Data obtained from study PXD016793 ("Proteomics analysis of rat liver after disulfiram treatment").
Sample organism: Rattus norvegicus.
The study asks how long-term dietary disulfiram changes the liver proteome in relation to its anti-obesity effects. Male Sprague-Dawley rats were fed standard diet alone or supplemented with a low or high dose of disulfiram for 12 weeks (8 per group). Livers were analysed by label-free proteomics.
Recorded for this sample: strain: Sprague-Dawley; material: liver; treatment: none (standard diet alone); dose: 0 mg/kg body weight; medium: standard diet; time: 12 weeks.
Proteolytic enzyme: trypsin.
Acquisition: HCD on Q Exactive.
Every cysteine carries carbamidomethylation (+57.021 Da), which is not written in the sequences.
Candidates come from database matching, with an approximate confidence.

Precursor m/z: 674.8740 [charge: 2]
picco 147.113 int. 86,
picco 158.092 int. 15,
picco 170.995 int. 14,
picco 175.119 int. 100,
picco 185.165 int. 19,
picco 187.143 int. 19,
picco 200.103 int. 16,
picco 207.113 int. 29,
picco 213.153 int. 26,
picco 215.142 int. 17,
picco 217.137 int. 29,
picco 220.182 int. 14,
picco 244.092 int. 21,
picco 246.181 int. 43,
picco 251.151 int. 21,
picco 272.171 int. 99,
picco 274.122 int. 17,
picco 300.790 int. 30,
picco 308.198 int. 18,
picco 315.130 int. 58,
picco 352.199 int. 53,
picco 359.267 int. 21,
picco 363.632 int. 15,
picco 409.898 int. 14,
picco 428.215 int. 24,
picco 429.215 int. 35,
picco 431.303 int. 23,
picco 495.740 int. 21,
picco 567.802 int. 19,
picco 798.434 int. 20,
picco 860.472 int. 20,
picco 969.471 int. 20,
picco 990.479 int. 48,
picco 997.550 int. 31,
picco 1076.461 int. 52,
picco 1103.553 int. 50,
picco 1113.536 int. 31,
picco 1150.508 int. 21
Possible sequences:
1) TLHHECIVLVK (98%)
Modifications: only the fixed ones
Molecular formula: C60H101N17O16S
Calculated monoisotopic mass: 1347.7333 Da
Backbone bonds with an ion: 5 of 10
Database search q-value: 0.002
Taxon: Rattus norvegicus
Stretches of unproven order: T1-L2, H4-V8
Fragment matches:
147.11 y1
246.18 y2
359.27 y3
997.55 y8
567.80 y9^2
215.14 b2
352.20 b3
990.48 b8
495.74 b8^2
1103.55 b9
187.14 a2